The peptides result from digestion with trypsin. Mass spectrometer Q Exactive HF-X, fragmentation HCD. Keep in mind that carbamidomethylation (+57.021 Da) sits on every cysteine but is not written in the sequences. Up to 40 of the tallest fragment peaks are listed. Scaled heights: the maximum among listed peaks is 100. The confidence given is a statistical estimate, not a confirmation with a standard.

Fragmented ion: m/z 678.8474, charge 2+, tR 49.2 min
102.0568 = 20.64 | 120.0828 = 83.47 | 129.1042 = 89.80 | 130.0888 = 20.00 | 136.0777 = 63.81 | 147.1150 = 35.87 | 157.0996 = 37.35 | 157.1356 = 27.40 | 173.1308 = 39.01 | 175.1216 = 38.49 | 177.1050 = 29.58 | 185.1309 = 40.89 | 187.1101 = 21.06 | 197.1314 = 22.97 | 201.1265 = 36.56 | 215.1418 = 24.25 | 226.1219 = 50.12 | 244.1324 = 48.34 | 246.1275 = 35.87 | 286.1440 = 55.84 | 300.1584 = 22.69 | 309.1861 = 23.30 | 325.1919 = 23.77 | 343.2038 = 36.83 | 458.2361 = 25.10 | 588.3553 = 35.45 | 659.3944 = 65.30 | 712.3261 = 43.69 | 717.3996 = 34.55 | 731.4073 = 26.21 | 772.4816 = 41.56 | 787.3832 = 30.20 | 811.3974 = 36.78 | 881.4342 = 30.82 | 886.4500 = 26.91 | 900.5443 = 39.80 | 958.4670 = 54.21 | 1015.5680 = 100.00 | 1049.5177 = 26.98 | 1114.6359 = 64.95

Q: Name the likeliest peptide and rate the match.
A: VGELFVYTDEGK
Probability correct: 99%

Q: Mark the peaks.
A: 102.06 [immonium E], 120.08 [immonium F], 129.10 [a2], 130.09 [y1-17], 136.08 [immonium Y], 147.12 [y1], 157.10 [b2], 187.11 [y2-17], 286.14 [b3], 300.16 [internal-GEL], 712.33 [y6], 811.40 [y7], 958.47 [y8]